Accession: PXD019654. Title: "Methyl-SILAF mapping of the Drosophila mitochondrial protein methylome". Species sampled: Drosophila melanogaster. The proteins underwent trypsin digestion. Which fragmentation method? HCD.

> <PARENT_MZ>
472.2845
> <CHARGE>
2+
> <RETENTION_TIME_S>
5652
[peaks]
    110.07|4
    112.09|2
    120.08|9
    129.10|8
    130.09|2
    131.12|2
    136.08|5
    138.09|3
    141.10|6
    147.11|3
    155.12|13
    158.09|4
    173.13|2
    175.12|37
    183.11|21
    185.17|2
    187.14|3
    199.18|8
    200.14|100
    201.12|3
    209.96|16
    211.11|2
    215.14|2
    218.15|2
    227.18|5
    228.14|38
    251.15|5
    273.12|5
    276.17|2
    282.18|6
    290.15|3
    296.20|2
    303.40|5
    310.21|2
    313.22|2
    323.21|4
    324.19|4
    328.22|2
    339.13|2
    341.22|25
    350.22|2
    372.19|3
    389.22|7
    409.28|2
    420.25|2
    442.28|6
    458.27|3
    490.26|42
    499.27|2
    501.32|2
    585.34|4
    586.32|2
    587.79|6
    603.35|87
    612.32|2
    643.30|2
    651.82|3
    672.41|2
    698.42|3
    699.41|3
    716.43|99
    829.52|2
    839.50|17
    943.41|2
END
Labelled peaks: y1 175.12 | y2 290.15 | y3 389.22 | y4 490.26 | y5 603.35 | y6 716.43 | y7 829.52 | b2 228.14 | b3 341.22 | y1-NH3 158.09 | y2-NH3 273.12 | y3-NH3 372.19 | y5-H2O 585.34 | y5-NH3 586.32 | y6-H2O 698.42 | y6-NH3 699.41 | b2-NH3 211.11 | b3-H2O 323.21 | b3-NH3 324.19 | a2 200.14 | a3 313.22 | internal TV-CO 173.13 | internal TV-H2O 183.11 | internal LT-CO 187.14 | internal LL-CO 199.18 | internal TV 201.12 | internal LT 215.14 | internal LL 227.18 | internal LLT-H2O 310.21 | internal LLT 328.22 | imm R-NH3 112.09
Shortlist:
* NLLLTVDR	high
Mods: none; Matched intensity: 78%; Bonds covered: 7 of 7; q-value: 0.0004; Observed mass: 942.554 Da; Residues the ladder does not order: none